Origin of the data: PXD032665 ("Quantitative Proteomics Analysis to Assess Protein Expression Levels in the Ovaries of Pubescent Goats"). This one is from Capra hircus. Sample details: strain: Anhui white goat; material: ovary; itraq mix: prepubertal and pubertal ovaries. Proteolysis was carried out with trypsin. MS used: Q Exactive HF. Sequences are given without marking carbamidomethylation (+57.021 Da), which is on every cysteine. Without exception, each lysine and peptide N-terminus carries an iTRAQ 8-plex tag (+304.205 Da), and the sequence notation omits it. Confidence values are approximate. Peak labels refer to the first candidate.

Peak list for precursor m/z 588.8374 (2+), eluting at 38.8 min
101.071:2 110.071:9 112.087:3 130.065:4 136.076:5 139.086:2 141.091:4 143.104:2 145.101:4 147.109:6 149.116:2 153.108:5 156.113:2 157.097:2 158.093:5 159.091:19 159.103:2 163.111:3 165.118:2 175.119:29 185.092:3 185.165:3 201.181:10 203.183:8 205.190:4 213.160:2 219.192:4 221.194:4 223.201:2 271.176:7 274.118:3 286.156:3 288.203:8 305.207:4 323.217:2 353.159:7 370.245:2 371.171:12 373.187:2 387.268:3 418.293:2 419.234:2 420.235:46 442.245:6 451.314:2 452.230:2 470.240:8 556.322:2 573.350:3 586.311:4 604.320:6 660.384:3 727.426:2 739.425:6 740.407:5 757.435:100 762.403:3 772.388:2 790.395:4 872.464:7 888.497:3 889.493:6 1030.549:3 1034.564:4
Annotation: y_1 +R at 175.119, y_2 +I at 288.203, y_3 +V at 387.268, y_4 +W at 573.350, y_5 +S at 660.384, y_6 +P at 757.435, b_1 +D at 420.235, b_3 +PS at 604.320, b_4 +W at 790.395, y_1-NH3 at 158.093, y_2-NH3 at 271.176, y_3-NH3 at 370.245, y_4-NH3 at 556.322, y_6-H2O at 739.425, y_6-NH3 at 740.407, b_3-H2O at 586.311, b_4-H2O at 772.388, a_4 at 762.403, internal PS-CO at 157.097, internal PS at 185.092, internal VI-CO at 185.165, internal VI at 213.160, internal SW at 274.118, internal WV at 286.156, internal PSW-H2O at 353.159, internal PSW at 371.171, internal SWV at 373.187, internal PSWV at 470.240, imm R-NH3 at 112.087, imm W at 159.091
Possible peptides:
#1 DPSWVIR [0.99]
Calculated monoisotopic mass: 1175.6606 Da
Precursor error: -0.3 ppm
Observed mass: 1175.660 Da
Order taken from the database: none